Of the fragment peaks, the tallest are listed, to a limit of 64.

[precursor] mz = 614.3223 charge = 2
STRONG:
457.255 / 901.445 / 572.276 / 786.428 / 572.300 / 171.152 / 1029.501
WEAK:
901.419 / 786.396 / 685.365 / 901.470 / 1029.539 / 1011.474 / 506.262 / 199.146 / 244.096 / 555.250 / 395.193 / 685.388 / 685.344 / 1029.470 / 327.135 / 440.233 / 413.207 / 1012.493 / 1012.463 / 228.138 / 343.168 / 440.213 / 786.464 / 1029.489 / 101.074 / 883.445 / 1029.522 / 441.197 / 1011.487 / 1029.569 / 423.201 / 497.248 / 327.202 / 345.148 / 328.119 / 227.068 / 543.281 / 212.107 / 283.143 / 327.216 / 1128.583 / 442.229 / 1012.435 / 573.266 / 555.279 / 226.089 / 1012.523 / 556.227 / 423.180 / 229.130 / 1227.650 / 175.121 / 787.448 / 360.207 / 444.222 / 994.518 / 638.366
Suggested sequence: VVQDTIDPNAR
Confidence: almost certain
Mods: none | Formula: C51H86N16O19 | Theoretical neutral mass: 1226.6255 Da | Error: +3.7 ppm | Bond coverage: 9 of 10 | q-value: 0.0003 | Neutral mass: 1226.630 Da
Fragment assignments:
y1 +R 175.121
y3 +NA 360.207
y4 +P 457.255
y5 +D 572.276
y6 +I 685.365
y7 +T 786.396
y8 +D 901.445
y9 +Q 1029.501
y10 +V 1128.583
b2 +VV 199.146
b3 +Q 327.202
b4 +D 442.229
b5 +T 543.281
y2-NH3 229.130
y3-NH3 343.168
y4-NH3 440.233
y5-NH3 555.250
y8-H2O 883.445
y9-H2O 1011.487
y9-NH3 1012.463
y9-H2O²⁺ 506.262
b6-H2O 638.366
a2 171.152
precursor 1227.650
internal PN 212.107
internal VQ 228.138
internal QD 244.096
internal PNA 283.143
internal DPN 327.135
internal QDT 345.148
internal IDPN 440.213
imm(Q) 101.074

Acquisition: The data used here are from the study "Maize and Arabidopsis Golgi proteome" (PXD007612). The study's record names Arabidopsis thaliana and Zea mays. enzyme=trypsin. The peptides were measured on TripleTOF 5600.